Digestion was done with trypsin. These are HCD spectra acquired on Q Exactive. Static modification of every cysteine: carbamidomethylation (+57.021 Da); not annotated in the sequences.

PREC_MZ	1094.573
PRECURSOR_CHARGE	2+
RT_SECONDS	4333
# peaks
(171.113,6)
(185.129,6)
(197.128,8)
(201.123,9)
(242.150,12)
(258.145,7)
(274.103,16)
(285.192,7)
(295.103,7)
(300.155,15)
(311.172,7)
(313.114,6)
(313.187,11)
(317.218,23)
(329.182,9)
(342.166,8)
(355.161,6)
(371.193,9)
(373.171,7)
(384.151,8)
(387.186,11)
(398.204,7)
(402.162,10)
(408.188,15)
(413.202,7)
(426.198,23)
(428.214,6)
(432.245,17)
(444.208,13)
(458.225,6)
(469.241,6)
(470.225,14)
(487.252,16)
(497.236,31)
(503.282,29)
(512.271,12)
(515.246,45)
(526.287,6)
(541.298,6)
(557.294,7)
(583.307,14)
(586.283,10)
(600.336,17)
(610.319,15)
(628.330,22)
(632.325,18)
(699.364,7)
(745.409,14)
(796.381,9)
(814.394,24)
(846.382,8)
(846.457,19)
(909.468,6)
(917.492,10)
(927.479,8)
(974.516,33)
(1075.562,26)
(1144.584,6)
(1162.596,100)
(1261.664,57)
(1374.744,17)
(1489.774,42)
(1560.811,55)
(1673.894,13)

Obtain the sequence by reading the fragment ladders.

The neutral mass is 2187.131 Da for the 2+ precursor at m/z 1094.573.

y-ion ladder, read starting at the C-terminus, from H2O plus a proton (19.018):
y(n) 317.218: +298.200 = an unresolved gap
y(n) 432.245: +115.027 = possibly D
y(n) 503.282: +71.037 = A
y(n) 632.325: +129.043 = E
y(n) 745.409: +113.084 = L/I
y(n) 846.457: +101.048 = T
y(n) 917.492: +71.035 = A
y(n) 974.516: +57.024 = G
y(n) 1075.562: +101.046 = T
y(n) 1162.596: +87.034 = S
y(n) 1261.664: +99.068 = V
y(n) 1374.744: +113.080 = L/I
y(n) 1489.774: +115.030 = D
y(n) 1560.811: +71.037 = A
y(n) 1673.894: +113.083 = L/I
Subtract the last y ion from the whole peptide (MH+): 514.24 = an unresolved gap

b ions: N-terminus first, starting mass one proton (1.007):
b(n) 242.150: +241.143 = tentatively L/I + Q, order unknown
b(n) 329.182: +87.032 = S
b(n) 444.208: +115.026 = D
b(n) 515.246: +71.038 = A
b(n) 628.330: +113.084 = L/I
b(n) 699.364: +71.034 = A
b(n) 814.394: +115.030 = D
b(n) 927.479: +113.085 = L/I

Sequence with mass gaps: {241.143}SDALADLVSTGATLEA{115.027}{298.200}. I and L are not distinguished.

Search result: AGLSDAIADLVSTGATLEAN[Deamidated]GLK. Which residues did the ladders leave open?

The gap of 241.143 is AGL, calculated 241.143.
The gap of 115.027 is N[Deamidated], calculated 115.027.
The gap of 298.200 is GLK, calculated 298.200.
The peptide's calculated mass is 2187.127 Da.

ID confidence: 0.99
Assignments:
171.113 → internal GL
185.129 → internal AI
201.123 → internal LS
242.150 → b3
258.145 → internal GLS
274.103 → internal SDA
300.155 → internal DAI
311.172 → b4-H2O
317.218 → y3
329.182 → b4
371.193 → internal DAIA
373.171 → internal GLSD
387.186 → internal LSDA
426.198 → b5-H2O
432.245 → y4
444.208 → b5
487.252 → a6
497.236 → b6-H2O
503.282 → y5
515.246 → b6
600.336 → a7
610.319 → b7-H2O
628.330 → b7
632.325 → y6
699.364 → b8
745.409 → y7
796.381 → b9-H2O
814.394 → b9
846.457 → y8
909.468 → b10-H2O
917.492 → y9
927.479 → b10
974.516 → y10
1075.562 → y11
1144.584 → y12-H2O
1162.596 → y12
1261.664 → y13
1374.744 → y14
1489.774 → y15
1560.811 → y16
1673.894 → y17